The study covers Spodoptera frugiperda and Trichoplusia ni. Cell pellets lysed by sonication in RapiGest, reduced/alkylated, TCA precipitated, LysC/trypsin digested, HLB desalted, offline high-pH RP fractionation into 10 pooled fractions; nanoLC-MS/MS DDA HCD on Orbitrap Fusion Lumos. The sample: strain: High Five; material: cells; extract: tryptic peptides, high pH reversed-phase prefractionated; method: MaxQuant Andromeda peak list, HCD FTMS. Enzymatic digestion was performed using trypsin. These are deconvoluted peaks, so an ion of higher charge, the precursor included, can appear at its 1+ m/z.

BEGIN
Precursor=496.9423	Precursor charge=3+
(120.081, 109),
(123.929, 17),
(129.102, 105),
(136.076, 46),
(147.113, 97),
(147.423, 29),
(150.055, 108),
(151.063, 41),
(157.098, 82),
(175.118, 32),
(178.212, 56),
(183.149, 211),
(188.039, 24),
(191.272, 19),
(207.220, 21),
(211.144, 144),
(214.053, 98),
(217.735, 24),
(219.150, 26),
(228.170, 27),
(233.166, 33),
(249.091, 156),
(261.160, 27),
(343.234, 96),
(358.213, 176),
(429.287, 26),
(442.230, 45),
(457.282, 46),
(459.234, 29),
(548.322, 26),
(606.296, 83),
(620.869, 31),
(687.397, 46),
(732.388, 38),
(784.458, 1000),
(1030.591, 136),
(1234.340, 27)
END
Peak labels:
147.113 y1+
343.234 y3+
687.397 y6+
784.458 y7+
1030.591 y9+
620.869 y11++
249.091 b2+
606.296 b5+
129.102 y1-H2O+
228.170 y2-H2O+
183.149 PI-CO internal
211.144 PI internal
233.166 IF-CO internal
261.160 IF internal
358.213 PIF internal
442.230 PSEK internal
457.282 PIFV internal
120.081 immonium F
Top candidate: TM[+15.9949]PIFVPSEKPVK, firm
Explained intensity: 77%
Protein's organism: Trichoplusia ni
Precursor neutral mass: 1487.805 Da
Stretches of unproven order: T1-M2, P3-I4, S8-K10, P11-V12